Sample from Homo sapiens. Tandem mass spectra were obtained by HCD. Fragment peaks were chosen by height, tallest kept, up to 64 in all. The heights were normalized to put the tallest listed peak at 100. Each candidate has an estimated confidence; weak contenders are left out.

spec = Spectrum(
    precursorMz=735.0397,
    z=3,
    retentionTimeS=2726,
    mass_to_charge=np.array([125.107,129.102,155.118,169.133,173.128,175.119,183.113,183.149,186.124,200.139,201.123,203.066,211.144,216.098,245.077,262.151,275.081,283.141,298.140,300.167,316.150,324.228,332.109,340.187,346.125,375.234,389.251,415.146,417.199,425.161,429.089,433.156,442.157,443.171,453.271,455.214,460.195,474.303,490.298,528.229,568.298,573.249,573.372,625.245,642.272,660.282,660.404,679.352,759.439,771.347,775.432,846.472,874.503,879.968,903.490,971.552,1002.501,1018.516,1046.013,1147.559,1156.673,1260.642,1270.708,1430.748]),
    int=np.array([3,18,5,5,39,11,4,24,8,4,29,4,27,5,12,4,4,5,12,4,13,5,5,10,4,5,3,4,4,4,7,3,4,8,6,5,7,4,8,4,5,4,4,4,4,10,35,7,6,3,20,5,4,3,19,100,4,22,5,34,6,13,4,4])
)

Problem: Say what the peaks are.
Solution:
y1: 175.12
y3: 389.25
y4: 490.30
y6: 660.40
y7: 775.43
y8: 874.50
y9: 971.55
y11: 1156.67
y12: 1270.71
y13: 1430.75
y16++: 879.97
b2: 201.12
b3: 316.15
b6: 660.28
y3-H2O++: 186.12
b2-H2O: 183.11
b3-H2O: 298.14
b5-H2O: 528.23
b6-H2O: 642.27
a2: 173.13
int SD: 203.07
int TN: 216.10
int DE: 245.08
int C(cam)N: 275.08
int NGK: 300.17
int SDE: 332.11
int DET: 346.13
int SDET: 433.16
int C(cam)NGK: 460.20

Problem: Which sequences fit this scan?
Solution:
#1 LSDETNIC(cam)NGKPVDGLTTLR, high, 99%

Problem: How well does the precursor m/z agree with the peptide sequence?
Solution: We calculate m/z 735.0390, so the error is +1.0 ppm.

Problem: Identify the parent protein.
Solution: Proteoglycan 4 (PRG4, Q92954), residues 1139 to 1158.